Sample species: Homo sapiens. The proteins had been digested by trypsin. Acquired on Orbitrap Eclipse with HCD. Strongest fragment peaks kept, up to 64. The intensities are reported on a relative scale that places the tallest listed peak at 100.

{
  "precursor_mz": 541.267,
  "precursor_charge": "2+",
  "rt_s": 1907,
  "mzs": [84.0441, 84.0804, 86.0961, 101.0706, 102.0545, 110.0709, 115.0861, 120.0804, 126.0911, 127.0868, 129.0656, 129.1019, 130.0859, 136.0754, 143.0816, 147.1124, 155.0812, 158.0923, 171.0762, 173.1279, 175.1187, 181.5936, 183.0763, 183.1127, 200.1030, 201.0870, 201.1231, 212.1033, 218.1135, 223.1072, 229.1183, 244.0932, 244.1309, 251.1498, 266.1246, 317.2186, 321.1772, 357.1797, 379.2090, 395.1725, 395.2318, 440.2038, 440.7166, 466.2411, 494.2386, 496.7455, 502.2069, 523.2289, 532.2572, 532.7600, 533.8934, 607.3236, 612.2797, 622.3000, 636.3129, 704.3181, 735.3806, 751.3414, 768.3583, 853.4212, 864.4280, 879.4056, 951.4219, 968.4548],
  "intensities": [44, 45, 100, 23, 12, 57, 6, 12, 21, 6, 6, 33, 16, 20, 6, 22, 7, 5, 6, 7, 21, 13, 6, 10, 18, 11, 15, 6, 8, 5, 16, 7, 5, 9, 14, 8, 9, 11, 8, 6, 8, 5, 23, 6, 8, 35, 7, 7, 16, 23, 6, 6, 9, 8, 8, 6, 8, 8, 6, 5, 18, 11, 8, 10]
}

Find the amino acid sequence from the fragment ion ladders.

The precursor, m/z 541.267 with charge state 2+, has neutral mass 1080.519 Da.

y-ion ladder, read starting at the C-terminus, from H2O plus a proton (19.018):
y2 218.1135: +199.0957 = tentatively A + Q, order unknown
y? 612.2797: +394.1662 = a gap of unknown composition
y? 853.4212: +241.1415 = tentatively L/I + Q, order unknown
y? 968.4548: +115.0336 = D
Last y ion to MH+: 113.07 = L/I

Reading from the N-terminal end, the b series starts at a proton (1.007):
b2 229.1183: +228.1110 = tentatively D + L/I, or E + V, or M + P, order unknown
b3 357.1797: +128.0614 = Q
b5 607.3236: +250.1439 = tentatively H + L/I, order unknown
b6 735.3806: +128.0570 = Q
b7 864.4280: +129.0474 = E
From the last b ion to the whole peptide (MH+ - H2O): 199.09 = tentatively A + Q, order unknown

Between the cleavages of b 357.1797 and y 612.2797, by the precursor mass: 113.07 = L/I
Between the cleavages of b 607.3236 and y 612.2797, by the precursor mass: 137.07 = H

Partial sequence: LDQLHQE(199.0957 Da). Mass does not tell L from I, so L stands for either.

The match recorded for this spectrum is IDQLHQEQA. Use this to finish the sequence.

199.0957 = QA (calculated 199.096)
Whole peptide: calculated 1080.520 Da, measured 1080.519.

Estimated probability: 99%
Explained peaks: 218.1135 y2 +QA; 612.2797 y5 +HQE; 853.4212 y7 +QL; 968.4548 y8 +D; 229.1183 b2 +ID; 357.1797 b3 +Q; 607.3236 b5 +LH; 735.3806 b6 +Q; 864.4280 b7 +E; 496.7455 b8^2 +Q; 200.1030 y2-18; 201.0870 y2-17; 951.4219 y8-17; 201.1231 a2; 532.2572 prec-18^2; 532.7600 prec-17^2; 379.2090 internal QLH; 395.1725 internal HQE; 494.2386 internal DQLH; 523.2289 internal HQEQ; 84.0441 immonium E-18; 86.0961 immonium L/I; 101.0706 immonium Q; 102.0545 immonium E; 110.0709 immonium H